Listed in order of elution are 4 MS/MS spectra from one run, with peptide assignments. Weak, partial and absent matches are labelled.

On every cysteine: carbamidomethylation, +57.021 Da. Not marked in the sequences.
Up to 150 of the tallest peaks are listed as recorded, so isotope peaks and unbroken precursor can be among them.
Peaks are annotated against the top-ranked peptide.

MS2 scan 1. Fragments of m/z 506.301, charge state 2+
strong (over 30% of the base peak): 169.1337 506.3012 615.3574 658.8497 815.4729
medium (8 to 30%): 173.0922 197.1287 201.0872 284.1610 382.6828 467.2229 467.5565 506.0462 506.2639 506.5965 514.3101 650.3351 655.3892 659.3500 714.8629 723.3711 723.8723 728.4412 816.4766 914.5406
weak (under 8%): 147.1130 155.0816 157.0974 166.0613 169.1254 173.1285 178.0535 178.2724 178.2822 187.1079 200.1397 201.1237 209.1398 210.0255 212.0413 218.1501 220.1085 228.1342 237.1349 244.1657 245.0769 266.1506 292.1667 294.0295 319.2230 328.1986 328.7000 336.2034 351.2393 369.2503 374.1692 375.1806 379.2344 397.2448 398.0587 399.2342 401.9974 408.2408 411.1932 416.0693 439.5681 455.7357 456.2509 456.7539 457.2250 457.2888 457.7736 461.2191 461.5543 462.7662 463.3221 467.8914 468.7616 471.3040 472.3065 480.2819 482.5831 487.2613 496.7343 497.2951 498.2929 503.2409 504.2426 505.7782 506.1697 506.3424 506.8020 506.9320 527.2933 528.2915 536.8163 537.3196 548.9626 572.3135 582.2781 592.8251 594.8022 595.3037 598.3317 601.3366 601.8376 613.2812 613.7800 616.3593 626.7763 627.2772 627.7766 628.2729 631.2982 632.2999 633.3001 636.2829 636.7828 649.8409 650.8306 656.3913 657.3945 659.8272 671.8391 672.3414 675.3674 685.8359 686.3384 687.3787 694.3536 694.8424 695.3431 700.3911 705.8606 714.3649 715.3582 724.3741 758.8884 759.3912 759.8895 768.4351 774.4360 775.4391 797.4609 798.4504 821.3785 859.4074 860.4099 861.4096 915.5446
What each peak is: 147.1130 -> y1 +K; 244.1657 -> y2 +P; 457.2888 -> y4 +GR; 514.3101 -> y5 +G; 615.3574 -> y6 +T; 728.4412 -> y7 +L; 815.4729 -> y8 +S; 408.2408 -> y8++; 914.5406 -> y9 +V; 457.7736 -> y9++; 197.1287 -> b2 +PV; 284.1610 -> b3 +S; 397.2448 -> b4 +L; 768.4351 -> b8; 598.3317 -> y6-NH3; 797.4609 -> y8-H2O; 798.4504 -> y8-NH3; 399.2342 -> y8-H2O++; 266.1506 -> b3-H2O; 379.2344 -> b4-H2O; 480.2819 -> b5-H2O; 169.1337 -> a2; 369.2503 -> a4; 497.2951 -> precursor-H2O++; 506.3012 -> precursor++; 173.1285 -> int(SL-CO); 187.1079 -> int(VS); 201.1237 -> int(SL); 506.8020 -> precursor++ isotope; 616.3593 -> y6 isotope; 816.4766 -> y8 isotope; 915.5446 -> y9 isotope
Top candidate: PVSLTGGRPK, probability 99%
Formula: C44H78N14O13 | Calculated mass: 1010.5873 Da | Matched intensity: 42% | From protein: MLX-interacting protein (MLXIP, Q9HAP2) | Organism: Homo sapiens

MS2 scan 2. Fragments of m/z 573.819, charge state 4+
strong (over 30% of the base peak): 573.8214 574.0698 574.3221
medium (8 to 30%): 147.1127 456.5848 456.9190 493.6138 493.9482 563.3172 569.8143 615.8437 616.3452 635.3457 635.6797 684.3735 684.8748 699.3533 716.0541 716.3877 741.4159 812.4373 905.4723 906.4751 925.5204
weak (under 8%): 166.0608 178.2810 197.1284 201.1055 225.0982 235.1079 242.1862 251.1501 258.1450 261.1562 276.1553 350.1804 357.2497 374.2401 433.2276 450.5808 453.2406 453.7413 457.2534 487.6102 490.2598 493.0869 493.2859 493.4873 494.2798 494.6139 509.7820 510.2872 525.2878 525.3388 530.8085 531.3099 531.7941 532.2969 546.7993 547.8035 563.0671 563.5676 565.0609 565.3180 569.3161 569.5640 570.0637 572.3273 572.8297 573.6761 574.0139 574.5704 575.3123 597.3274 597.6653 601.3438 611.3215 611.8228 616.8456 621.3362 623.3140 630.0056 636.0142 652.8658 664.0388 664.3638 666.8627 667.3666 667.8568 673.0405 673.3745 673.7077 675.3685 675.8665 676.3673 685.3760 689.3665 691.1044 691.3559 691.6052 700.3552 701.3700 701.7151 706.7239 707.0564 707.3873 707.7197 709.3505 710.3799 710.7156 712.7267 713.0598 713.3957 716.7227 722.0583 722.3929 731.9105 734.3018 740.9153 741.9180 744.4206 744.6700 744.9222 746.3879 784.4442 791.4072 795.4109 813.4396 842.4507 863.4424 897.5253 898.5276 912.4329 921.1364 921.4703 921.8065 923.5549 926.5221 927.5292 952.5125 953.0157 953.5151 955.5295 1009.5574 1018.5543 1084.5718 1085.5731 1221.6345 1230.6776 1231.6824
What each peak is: 147.1127 -> y1 +K; 276.1553 -> y2 +E; 1230.6776 -> y11; 615.8437 -> y11++; 684.3735 -> y12++ +H; 456.5848 -> y12+++; 740.9153 -> y13++ +I; 712.7267 -> y19+++; 699.3533 -> b6; 350.1804 -> b6++; 812.4373 -> b7 +L; 925.5204 -> b8 +I; 531.7941 -> b9++ +H; 597.3274 -> b16+++; 952.5125 -> b17++ +N; 635.3457 -> b17+++; 673.0405 -> b18+++ +L; 716.0541 -> b19+++ +E; 258.1450 -> y2-H2O; 563.3172 -> y10-H2O++; 675.3685 -> y12-H2O++; 675.8665 -> y12-NH3++; 731.9105 -> y13-H2O++; 795.4109 -> b7-NH3; 784.4442 -> a7; 897.5253 -> a8; 569.3161 -> precursor-H2O++++; 569.5640 -> precursor-NH3++++; 573.8214 -> precursor++++; 225.0982 -> int(HS); 251.1501 -> int(IH); 456.9190 -> y12+++ isotope; 457.2534 -> y12+++ 2nd isotope; 532.2969 -> b9++ isotope; 569.8143 -> precursor-NH3++++ isotope; 570.0637 -> precursor-NH3++++ 2nd isotope; 574.0698 -> precursor++++ isotope; 574.3221 -> precursor++++ 2nd isotope; 574.5704 -> precursor++++ 3rd isotope; 597.6653 -> b16+++ isotope; 616.3452 -> y11++ isotope; 616.8456 -> y11++ 2nd isotope; 635.6797 -> b17+++ isotope; 636.0142 -> b17+++ 2nd isotope; 673.3745 -> b18+++ isotope; 673.7077 -> b18+++ 2nd isotope; 676.3673 -> y12-NH3++ isotope; 684.8748 -> y12++ isotope; 685.3760 -> y12++ 2nd isotope; 700.3552 -> b6 isotope; 713.0598 -> y19+++ isotope; 713.3957 -> y19+++ 2nd isotope; 716.3877 -> b19+++ isotope; 716.7227 -> b19+++ 2nd isotope; 741.4159 -> y13++ isotope; 741.9180 -> y13++ 2nd isotope; 813.4396 -> b7 isotope; 898.5276 -> a8 isotope; 926.5221 -> b8 isotope; 927.5292 -> b8 2nd isotope; 953.0157 -> b17++ isotope; 953.5151 -> b17++ 2nd isotope; 1231.6824 -> y11 isotope
Top candidate: [+43.0058]-IQRSNGLIHSANVRTVNLEK, probability 55%

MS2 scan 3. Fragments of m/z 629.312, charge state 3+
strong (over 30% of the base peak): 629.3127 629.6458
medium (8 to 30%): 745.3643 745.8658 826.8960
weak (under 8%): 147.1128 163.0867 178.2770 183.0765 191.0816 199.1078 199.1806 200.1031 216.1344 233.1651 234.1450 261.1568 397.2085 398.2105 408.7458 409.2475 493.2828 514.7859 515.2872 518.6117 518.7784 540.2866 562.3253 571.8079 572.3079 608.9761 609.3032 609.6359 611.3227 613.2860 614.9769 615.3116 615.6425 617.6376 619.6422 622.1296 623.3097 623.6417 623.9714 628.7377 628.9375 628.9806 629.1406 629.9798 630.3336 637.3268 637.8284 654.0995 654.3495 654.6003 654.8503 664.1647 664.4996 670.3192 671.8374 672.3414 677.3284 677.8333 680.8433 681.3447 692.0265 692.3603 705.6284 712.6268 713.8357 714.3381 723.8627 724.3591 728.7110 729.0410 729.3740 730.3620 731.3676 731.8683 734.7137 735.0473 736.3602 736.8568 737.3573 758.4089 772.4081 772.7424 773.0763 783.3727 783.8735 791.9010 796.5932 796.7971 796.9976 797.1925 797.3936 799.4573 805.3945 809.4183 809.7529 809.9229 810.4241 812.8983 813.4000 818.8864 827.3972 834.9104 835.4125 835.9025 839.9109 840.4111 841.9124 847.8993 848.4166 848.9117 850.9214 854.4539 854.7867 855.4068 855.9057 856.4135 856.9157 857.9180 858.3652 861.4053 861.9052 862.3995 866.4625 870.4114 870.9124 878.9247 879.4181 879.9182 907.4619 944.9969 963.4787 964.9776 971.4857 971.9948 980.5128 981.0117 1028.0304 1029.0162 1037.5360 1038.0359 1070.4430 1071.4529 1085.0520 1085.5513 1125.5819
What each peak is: 147.1128 -> y1 +K; 234.1450 -> y2 +S; 397.2085 -> y3 +Y; 199.1078 -> y3++; 613.2860 -> y5 +SE; 858.3652 -> y7 +NM; 1070.4430 -> y9 +PD; 670.3192 -> y11++ +IR; 713.8357 -> y12++ +S; 191.0816 -> b1 +[+43.0058]-F; 408.7458 -> b6++; 514.7859 -> b8++ +PD; 571.8079 -> b9++ +N; 637.3268 -> b10++ +M; 680.8433 -> b11++ +S; 745.3643 -> b12++ +E; 826.8960 -> b13++ +Y; 870.4114 -> b14++ +S; 216.1344 -> y2-H2O; 783.3727 -> y13-NH3++; 839.9109 -> y14-NH3++; 799.4573 -> b6-NH3; 1125.5819 -> b9-NH3; 671.8374 -> b11-H2O++; 736.3602 -> b12-H2O++; 736.8568 -> b12-NH3++; 861.4053 -> b14-H2O++; 163.0867 -> a1; 623.3097 -> precursor-H2O+++; 623.6417 -> precursor-NH3+++; 629.3127 -> precursor+++; 398.2105 -> y3 isotope; 409.2475 -> b6++ isotope; 515.2872 -> b8++ isotope; 572.3079 -> b9++ isotope; 623.9714 -> precursor-NH3+++ isotope; 629.6458 -> precursor+++ isotope; 629.9798 -> precursor+++ 2nd isotope; 637.8284 -> b10++ isotope; 672.3414 -> b11-H2O++ isotope; 681.3447 -> b11++ isotope; 714.3381 -> y12++ isotope; 737.3573 -> b12-NH3++ isotope; 745.8658 -> b12++ isotope; 783.8735 -> y13-NH3++ isotope; 827.3972 -> b13++ isotope; 840.4111 -> y14-NH3++ isotope; 861.9052 -> b14-H2O++ isotope; 862.3995 -> b14-H2O++ 2nd isotope; 870.9124 -> b14++ isotope; 1071.4529 -> y9 isotope
Top candidate: [+43.0058]-FLRSIRPDNMSEYSK, probability 80%

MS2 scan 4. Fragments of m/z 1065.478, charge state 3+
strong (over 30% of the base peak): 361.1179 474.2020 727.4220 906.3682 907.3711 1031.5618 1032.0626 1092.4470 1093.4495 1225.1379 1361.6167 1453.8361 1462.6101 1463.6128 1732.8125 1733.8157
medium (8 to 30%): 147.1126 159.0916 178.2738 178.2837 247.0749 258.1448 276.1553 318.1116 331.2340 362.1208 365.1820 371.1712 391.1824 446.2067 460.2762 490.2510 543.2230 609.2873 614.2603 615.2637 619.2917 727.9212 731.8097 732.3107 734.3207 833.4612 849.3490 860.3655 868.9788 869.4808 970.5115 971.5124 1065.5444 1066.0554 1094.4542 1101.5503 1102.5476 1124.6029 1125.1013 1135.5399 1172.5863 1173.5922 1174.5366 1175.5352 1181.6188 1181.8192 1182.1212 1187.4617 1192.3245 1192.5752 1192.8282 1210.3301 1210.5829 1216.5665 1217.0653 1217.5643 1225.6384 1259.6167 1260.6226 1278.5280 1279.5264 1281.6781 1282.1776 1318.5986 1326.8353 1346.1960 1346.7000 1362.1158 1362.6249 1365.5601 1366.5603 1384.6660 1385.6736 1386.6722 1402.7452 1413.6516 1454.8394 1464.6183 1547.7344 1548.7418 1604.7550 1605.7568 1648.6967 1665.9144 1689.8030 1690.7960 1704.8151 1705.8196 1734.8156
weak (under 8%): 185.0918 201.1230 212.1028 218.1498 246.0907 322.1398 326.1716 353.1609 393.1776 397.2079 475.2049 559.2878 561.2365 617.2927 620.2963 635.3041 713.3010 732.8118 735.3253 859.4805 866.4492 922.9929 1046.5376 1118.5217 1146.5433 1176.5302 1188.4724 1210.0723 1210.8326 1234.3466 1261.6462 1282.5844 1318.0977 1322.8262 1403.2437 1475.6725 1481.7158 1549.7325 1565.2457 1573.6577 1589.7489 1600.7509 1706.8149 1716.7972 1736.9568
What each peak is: 147.1126 -> y1 +K; 276.1553 -> y2 +E; 391.1824 -> y3 +D; 490.2510 -> y4 +V; 619.2917 -> y5 +E; 734.3207 -> y6 +D; 849.3490 -> y7 +D; 906.3682 -> y8 +G; 1092.4470 -> y9 +W; 1278.5280 -> y10 +W; 1365.5601 -> y11 +S; 1462.6101 -> y12 +P; 731.8097 -> y12++; 1216.5665 -> y21++; 246.0907 -> b2 +[+43.0058]-AM; 361.1179 -> b3 +D; 474.2020 -> b4 +I; 561.2365 -> b5 +S; 860.3655 -> b8 +AMP; 1174.5366 -> b11 +RGT; 1384.6660 -> b13 +PL; 1547.7344 -> b14 +Y; 1604.7550 -> b15 +G; 1732.8125 -> b16 +Q; 258.1448 -> y2-H2O; 1573.6577 -> y13-NH3; 543.2230 -> b5-H2O; 614.2603 -> b6-H2O; 446.2067 -> a4; 1146.5433 -> a11; 1704.8151 -> a16; 353.1609 -> int(PSW-H2O); 371.1712 -> int(PSW); 559.2878 -> int(PLYGQ); 159.0916 -> Imm-W; 362.1208 -> b3 isotope; 475.2049 -> b4 isotope; 615.2637 -> b6-H2O isotope; 620.2963 -> y5 isotope; 732.3107 -> y12++ isotope; 732.8118 -> y12++ 2nd isotope; 735.3253 -> y6 isotope; 907.3711 -> y8 isotope; 1093.4495 -> y9 isotope; 1094.4542 -> y9 2nd isotope; 1175.5352 -> b11 isotope; 1176.5302 -> b11 2nd isotope; 1217.0653 -> y21++ isotope; 1217.5643 -> y21++ 2nd isotope; 1279.5264 -> y10 isotope; 1366.5603 -> y11 isotope; 1385.6736 -> b13 isotope; 1386.6722 -> b13 2nd isotope; 1463.6128 -> y12 isotope; 1464.6183 -> y12 2nd isotope; 1548.7418 -> b14 isotope; 1549.7325 -> b14 2nd isotope; 1605.7568 -> b15 isotope; 1705.8196 -> a16 isotope; 1706.8149 -> a16 2nd isotope; 1733.8157 -> b16 isotope; 1734.8156 -> b16 2nd isotope
Top candidate: [+43.0058]-AMDISAMPRGTPLYGQPSWWGDDEVDEK, probability 80%

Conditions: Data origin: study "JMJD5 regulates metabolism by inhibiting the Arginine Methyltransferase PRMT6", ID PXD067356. Organisms in this study: Homo sapiens and Mus musculus. Conditions of this sample: genotype: JMJD5 wild type. Protein digestion was performed with trypsin. Measured on Orbitrap Fusion Lumos (HCD).